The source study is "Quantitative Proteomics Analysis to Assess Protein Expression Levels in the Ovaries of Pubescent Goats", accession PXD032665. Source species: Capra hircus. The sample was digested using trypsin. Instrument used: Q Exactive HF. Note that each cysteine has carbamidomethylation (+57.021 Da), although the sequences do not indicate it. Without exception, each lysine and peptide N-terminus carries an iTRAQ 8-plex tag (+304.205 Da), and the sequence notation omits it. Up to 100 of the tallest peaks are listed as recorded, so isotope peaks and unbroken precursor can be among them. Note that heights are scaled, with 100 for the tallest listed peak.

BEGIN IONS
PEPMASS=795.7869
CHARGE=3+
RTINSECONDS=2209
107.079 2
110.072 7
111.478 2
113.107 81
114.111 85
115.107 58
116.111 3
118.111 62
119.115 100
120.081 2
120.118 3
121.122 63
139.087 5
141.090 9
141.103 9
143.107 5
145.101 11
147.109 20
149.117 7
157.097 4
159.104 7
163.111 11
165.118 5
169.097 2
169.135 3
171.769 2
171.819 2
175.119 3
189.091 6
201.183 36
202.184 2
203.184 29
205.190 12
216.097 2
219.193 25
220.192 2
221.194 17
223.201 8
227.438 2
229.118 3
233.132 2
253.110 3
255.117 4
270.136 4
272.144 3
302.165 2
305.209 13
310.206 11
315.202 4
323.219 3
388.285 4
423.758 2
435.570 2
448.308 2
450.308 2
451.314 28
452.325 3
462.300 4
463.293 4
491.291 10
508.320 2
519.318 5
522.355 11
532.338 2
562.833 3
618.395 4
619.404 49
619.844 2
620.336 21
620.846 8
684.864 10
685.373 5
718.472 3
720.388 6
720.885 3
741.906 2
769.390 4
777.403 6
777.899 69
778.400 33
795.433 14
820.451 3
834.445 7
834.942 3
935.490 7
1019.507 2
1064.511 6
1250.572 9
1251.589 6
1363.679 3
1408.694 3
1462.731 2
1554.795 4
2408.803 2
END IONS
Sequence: WKNSDEADLVPAK
Estimated confidence: almost certain
Chemical formula: C86[13C]21H173N26[15N]3O31; Mass error: -3.3 ppm; Backbone bonds with an ion: 12 of 12; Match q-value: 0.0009; Order taken from the database: none
Annotated peaks: 113.107 = reporter ion, 114.111 = reporter ion, 115.107 = reporter ion, 116.111 = reporter ion, 118.111 = reporter ion, 119.115 = reporter ion, 120.118 = reporter ion, 121.122 = reporter ion, 305.209 = tag ion, 310.206 = y3 2+, 451.314 = y1, 462.300 = b2 2+, 463.293 = a1, 491.291 = b1, 519.318 = b3 2+, 522.355 = y2, 562.833 = b4 2+, 619.404 = y3, 620.336 = b5 2+, 684.864 = b6 2+, 718.472 = y4, 720.388 = b7 2+, 720.885 = b7 2+ 13C, 769.390 = b8-NH3 2+, 777.899 = b8 2+, 778.400 = b8 2+ 13C, 834.445 = b9 2+, 834.942 = b9 2+ 13C, 1554.795 = b8